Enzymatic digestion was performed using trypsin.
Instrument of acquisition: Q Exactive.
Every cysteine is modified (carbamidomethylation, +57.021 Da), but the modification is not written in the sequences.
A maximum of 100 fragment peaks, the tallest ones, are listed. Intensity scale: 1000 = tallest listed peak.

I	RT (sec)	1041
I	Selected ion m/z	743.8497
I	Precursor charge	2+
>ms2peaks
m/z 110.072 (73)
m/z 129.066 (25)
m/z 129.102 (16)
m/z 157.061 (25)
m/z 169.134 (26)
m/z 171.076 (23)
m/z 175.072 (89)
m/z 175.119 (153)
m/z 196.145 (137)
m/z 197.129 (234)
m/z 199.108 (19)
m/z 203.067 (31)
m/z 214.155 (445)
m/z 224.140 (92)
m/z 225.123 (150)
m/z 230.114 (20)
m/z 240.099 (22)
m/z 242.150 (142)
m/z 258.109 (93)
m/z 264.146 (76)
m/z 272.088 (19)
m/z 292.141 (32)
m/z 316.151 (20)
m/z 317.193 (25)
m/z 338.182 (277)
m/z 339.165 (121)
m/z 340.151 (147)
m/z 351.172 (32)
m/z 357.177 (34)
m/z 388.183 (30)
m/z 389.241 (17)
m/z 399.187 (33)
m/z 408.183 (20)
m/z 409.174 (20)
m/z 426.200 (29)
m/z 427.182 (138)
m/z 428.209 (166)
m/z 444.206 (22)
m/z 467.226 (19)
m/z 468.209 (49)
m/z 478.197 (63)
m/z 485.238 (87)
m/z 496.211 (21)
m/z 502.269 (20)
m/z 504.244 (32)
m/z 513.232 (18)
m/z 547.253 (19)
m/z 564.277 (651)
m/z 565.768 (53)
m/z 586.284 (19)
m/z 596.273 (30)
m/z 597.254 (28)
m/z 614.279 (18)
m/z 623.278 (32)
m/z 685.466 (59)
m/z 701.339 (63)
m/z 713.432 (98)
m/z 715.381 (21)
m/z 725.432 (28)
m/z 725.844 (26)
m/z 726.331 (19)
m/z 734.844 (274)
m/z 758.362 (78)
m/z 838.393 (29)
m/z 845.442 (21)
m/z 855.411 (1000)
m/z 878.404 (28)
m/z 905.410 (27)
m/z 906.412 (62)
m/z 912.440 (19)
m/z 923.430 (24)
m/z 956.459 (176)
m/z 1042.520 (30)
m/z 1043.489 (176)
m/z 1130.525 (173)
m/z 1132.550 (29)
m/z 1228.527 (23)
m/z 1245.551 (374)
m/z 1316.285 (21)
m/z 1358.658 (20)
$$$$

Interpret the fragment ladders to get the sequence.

The neutral mass of the precursor (m/z 743.8497, 2+) is 1485.685 Da.

y series, read from the C-terminus, beginning at water plus a proton (19.018):
y1 175.119: +156.101 = R
y2 338.182: +163.063 = Y
y3 467.226: +129.044 = E
y4 564.277: +97.051 = P
y5 701.339: +137.062 = H
y6 758.362: +57.023 = G
y7 855.411: +97.049 = P
y8 956.459: +101.048 = T
y9 1043.489: +87.030 = S
y10 1130.525: +87.036 = S
y11 1245.551: +115.026 = D
Taking the last y ion from MH+ leaves 241.14 = a gap (could be L/I + Q, in either order)

Beginning at a proton (1.007), read the b ions from the N-terminus:
b2 242.150: +241.143 = a gap (could be L/I + Q, in either order)
b3 357.177: +115.027 = D
b4 444.206: +87.029 = S
b 923.430: +479.224 = an unassigned stretch

Together the steps give {241.143}DSSTPGHPEYR, with each open stretch written as its mass.

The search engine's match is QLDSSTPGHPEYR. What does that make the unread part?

- QL: calculated 241.143, observed 241.143
Its calculated mass is 1485.685 Da, and the precursor gives 1485.685.

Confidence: very high
Peaks accounted for:
175.119  y1
338.182  y2
467.226  y3
564.277  y4
701.339  y5
758.362  y6
855.411  y7
428.209  y7^2+
956.459  y8
1043.489  y9
1130.525  y10
565.768  y10^2+
1245.551  y11
623.278  y11^2+
242.150  b2
357.177  b3
444.206  b4
923.430  b9
547.253  y4-NH3
838.393  y7-NH3
1228.527  y11-NH3
224.140  b2-H2O
225.123  b2-NH3
339.165  b3-H2O
340.151  b3-NH3
426.200  b4-H2O
427.182  b4-NH3
513.232  b5-H2O
614.279  b6-H2O
905.410  b9-H2O
214.155  a2
734.844  precursor-H2O^2+
157.061  int. SS-H2O
175.072  int. SS
199.108  int. TP
203.067  int. DS
292.141  int. PGH
316.151  int. LDS
110.072  imm. H